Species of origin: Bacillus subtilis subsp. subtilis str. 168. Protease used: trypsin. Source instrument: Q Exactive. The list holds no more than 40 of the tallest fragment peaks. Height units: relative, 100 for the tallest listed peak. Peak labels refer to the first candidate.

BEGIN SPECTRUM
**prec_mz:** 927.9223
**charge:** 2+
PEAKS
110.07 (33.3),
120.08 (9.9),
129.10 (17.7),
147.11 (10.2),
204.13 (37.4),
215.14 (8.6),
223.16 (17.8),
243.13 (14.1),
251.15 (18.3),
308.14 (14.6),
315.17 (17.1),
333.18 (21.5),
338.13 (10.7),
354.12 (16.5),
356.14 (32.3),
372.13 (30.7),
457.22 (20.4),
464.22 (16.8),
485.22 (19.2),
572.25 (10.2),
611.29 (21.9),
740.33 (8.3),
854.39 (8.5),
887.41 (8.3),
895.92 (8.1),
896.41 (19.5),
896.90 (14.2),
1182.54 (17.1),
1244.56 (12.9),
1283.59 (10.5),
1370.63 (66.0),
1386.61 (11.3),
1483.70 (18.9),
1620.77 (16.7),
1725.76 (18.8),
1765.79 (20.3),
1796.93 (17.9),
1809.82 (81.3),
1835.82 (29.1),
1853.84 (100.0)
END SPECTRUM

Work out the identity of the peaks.
1370.63 is y14, 204.13 is y2, 110.07 is Imm-H, 372.13 is b3, 611.29 is y5, 333.18 is y3, 457.22 is a4, 485.22 is b4, 1483.70 is y15, 251.15 is internal HI, 223.16 is internal HI-CO, 129.10 is y1-H2O, 1182.54 is y12, 315.17 is y3-H2O, 464.22 is y4, 1620.77 is y16, 354.12 is b3-H2O, 308.14 is b3-CH4SO, 243.13 is internal LE, 1244.56 is b13, 1283.59 is y13, 147.11 is y1, 572.25 is b5, 120.08 is Imm-F, 215.14 is internal LE-CO, 740.33 is y6, 895.92 is precursor-CH4SO++

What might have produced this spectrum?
{"M[Oxidation]SHISTGGGASLEFMEGK": "99%"}

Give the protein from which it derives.
Phosphoglycerate kinase (pgk, P40924), residues 366 to 383.